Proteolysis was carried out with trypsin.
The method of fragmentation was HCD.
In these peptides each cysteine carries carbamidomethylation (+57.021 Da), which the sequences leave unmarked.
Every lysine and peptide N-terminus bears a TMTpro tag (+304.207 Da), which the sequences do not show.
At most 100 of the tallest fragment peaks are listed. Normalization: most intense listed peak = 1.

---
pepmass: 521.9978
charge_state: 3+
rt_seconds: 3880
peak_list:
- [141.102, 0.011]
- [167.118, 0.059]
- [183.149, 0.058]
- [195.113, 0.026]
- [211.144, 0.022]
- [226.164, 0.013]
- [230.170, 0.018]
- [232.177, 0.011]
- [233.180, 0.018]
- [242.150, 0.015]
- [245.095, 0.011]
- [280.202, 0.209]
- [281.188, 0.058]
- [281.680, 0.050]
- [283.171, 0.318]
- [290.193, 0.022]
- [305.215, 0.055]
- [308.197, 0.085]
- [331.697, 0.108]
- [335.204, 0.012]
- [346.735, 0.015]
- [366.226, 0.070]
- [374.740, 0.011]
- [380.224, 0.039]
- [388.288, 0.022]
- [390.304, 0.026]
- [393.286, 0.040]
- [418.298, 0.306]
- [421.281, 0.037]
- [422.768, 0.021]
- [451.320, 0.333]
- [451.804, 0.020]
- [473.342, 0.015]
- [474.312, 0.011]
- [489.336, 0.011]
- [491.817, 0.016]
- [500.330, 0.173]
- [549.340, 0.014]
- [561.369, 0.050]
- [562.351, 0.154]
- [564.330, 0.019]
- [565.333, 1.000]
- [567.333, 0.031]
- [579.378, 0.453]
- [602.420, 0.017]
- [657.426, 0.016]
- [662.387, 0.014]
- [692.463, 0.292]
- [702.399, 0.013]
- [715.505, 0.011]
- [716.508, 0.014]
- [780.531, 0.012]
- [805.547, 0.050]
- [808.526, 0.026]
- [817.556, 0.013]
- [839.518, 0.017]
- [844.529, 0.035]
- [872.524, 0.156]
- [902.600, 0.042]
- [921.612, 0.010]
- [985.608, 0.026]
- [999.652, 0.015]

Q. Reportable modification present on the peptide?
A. Yes: oxidation on M2.

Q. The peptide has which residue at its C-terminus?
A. Lysine, written K.

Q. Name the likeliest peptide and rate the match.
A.
  LM[Oxidation]PPLIQK (prob. 99%)

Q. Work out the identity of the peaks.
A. 167.118 [int. PP-CO]; 183.149 [int. PL-CO]; 195.113 [int. PP]; 211.144 [int. PL]; 226.164 [y1²⁺]; 242.150 [int. IQ]; 245.095 [int. M[Oxidation]P]; 281.680 [y2-NH3²⁺]; 290.193 [y2²⁺]; 305.215 [cleaved tag]; 308.197 [int. PPL]; 346.735 [y3²⁺]; 390.304 [a1]; 418.298 [b1]; 421.281 [int. PPLI]; 451.320 [y1]; 451.804 [y5²⁺]; 491.817 [y6-NH3²⁺]; 500.330 [y6²⁺]; 549.340 [int. PPLIQ]; 561.369 [y2-H2O]; 562.351 [y2-NH3]; 565.333 [b2]; 579.378 [y2]; 662.387 [b3]; 692.463 [y3]; 805.547 [y4]; 808.526 [b5-CH4SO]; 844.529 [a5]; 872.524 [b5]; 902.600 [y5]; 921.612 [b6-CH4SO]; 985.608 [b6]; 999.652 [y6]

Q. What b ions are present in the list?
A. b1, b2, b3, b5 and b6.

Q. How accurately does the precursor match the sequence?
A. 0.0 ppm, based on a calculated m/z of 521.9978.